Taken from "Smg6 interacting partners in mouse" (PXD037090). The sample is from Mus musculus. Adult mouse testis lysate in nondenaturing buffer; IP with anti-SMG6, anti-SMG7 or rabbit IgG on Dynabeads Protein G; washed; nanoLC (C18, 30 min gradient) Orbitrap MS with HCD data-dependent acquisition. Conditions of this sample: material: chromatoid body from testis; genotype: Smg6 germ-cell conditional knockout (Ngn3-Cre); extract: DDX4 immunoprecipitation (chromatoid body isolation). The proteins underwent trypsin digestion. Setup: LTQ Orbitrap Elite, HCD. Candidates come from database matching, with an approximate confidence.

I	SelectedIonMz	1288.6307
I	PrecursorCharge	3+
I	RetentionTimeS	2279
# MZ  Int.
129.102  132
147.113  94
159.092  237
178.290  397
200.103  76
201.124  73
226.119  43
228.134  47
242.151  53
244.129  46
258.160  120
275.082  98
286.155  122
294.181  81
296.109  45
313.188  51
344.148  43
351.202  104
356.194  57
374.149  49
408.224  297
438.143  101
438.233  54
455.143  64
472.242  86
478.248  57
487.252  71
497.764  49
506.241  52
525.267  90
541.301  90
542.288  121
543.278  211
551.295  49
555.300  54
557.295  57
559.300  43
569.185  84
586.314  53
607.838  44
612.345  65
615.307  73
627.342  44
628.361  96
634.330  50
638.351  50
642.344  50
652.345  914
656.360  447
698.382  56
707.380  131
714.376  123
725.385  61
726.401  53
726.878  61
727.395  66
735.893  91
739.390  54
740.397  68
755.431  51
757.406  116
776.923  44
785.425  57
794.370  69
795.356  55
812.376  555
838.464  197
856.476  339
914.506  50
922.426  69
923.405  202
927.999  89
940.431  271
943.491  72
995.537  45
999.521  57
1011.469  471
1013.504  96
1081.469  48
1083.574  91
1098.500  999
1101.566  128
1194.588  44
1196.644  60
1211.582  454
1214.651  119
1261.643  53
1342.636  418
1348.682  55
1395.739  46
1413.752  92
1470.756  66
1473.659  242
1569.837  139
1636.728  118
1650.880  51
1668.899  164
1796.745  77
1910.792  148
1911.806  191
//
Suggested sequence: DLDKAITVSSALQAGVVWVNC(+57.02)YMMLSAQC(+57.02)PFGGFK
Confidence in the match: 0.99
Molecular formula: C172H267N43O50S4
Calculated monoisotopic mass: 3862.8555 Da
Error: +3.8 ppm
Cleavages seen: 29 of 34
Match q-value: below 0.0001
Protein match: Aldehyde dehydrogenase 1A1 (Aldh1a1, P24549)
Organism: Mus musculus
Neutral mass: 3862.870 Da
Peak assignments: y1-H2O+ = 129.102, y1+ = 147.113, immonium W = 159.092, int. QA = 200.103, a2+ = 201.124, int. AGV = 228.134, int. LQ = 242.151, int. DK = 244.129, int. VW-CO = 258.160, int. NC(+57.02) = 275.082, int. VW = 286.155, y2+ = 294.181, int. ALQ = 313.188, b3+ = 344.148, y3+ = 351.202, int. QAGV = 356.194, int. VNC(+57.02) = 374.149, y4+ = 408.224, int. NC(+57.02)Y = 438.143, int. C(+57.02)YM = 455.143, b4+ = 472.242, y9++ = 506.241, b5-H2O+ = 525.267, b11-H2O++ = 542.288, b5+ = 543.278, b11++ = 551.295, y5+ = 555.300, int. NC(+57.02)YM = 569.185, b12++ = 607.838, a6+ = 628.361, b6-H2O+ = 638.351, y6+ = 652.345, b6+ = 656.360, b14-H2O++ = 698.382, b14++ = 707.380, b15-H2O++ = 726.878, b15++ = 735.893, b7-H2O+ = 739.390, b7+ = 757.406, b16-NH3++ = 776.923, b16++ = 785.425, y7-NH3+ = 795.356, y7+ = 812.376, b8-H2O+ = 838.464, b8+ = 856.476, y8-NH3+ = 923.405, b18++ = 927.999, y8+ = 940.431, y9+ = 1011.469, b10-NH3+ = 1013.504, y10-NH3+ = 1081.469, b11-H2O+ = 1083.574, y10+ = 1098.500, b11+ = 1101.566, b12-H2O+ = 1196.644, y11+ = 1211.582, b12+ = 1214.651, y12+ = 1342.636, b14-H2O+ = 1395.739, b14+ = 1413.752, b15+ = 1470.756, y13+ = 1473.659, b16+ = 1569.837, y14+ = 1636.728, b17-H2O+ = 1650.880, b17+ = 1668.899, y15+ = 1796.745, y16+ = 1910.792, y16+ isotope = 1911.806